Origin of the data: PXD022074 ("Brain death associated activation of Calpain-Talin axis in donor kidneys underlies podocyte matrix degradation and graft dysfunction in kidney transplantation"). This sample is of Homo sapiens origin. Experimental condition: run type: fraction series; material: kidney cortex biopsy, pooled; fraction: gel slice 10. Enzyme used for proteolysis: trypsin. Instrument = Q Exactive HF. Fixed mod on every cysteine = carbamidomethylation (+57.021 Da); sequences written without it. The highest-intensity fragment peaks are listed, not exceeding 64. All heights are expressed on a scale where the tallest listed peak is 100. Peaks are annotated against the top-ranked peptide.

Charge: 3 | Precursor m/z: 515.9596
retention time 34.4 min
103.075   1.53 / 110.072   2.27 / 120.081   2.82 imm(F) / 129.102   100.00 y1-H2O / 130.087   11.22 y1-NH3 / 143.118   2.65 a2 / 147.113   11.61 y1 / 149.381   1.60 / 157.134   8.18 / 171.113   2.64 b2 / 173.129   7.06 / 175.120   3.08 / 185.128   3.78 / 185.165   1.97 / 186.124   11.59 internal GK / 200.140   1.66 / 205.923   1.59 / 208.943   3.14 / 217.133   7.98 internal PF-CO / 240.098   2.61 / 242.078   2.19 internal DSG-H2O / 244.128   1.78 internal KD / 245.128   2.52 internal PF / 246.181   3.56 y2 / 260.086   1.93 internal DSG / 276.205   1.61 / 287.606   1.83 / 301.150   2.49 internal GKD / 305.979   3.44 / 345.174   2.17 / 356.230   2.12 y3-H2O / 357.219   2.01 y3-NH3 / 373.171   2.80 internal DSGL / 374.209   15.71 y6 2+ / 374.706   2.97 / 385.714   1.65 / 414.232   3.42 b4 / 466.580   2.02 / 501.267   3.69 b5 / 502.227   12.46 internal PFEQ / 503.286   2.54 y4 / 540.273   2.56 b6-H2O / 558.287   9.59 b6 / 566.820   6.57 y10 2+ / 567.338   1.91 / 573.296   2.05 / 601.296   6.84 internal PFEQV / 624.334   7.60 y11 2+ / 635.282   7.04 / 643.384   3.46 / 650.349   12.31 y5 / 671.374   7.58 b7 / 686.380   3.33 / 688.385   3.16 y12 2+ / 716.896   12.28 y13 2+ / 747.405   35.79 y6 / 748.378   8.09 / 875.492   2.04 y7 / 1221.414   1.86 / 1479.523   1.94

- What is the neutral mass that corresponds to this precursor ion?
  Mass (neutral) 1544.857 Da, computed as (m/z − 1.00728) × 3.

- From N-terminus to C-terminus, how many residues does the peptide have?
  The peptide has 14 residues.

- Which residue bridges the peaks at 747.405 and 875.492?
  The gap comes to 128.087. The residue that fits is lysine (K), residue mass 128.095.

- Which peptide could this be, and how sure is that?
  - LGKDSGLKPFEQVK (confidence 99%)

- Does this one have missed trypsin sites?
  The count is 1, after K3.

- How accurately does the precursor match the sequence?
  Calculated m/z 515.9594 implies an error of +0.5 ppm.

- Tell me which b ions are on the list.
  b2, b4, b5, b6 and b7.

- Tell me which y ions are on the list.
  y1, y2, y4, y5, y6, y7, y10, y11, y12 and y13.